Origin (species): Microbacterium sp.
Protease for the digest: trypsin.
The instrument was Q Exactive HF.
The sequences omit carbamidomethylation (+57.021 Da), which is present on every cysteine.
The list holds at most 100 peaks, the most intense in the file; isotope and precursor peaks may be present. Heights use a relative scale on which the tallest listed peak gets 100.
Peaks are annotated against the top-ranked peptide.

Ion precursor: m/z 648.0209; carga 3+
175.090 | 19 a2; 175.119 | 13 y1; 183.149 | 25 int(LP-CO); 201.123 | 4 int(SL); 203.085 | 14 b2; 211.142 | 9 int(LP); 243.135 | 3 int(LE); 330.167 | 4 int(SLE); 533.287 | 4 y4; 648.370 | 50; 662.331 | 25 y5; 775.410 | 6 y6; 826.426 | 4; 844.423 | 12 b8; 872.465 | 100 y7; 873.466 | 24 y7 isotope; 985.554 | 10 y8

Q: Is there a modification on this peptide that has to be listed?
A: No, none to report.

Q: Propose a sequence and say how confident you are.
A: AMLAQSLEILPIECVVR (confident, 99%)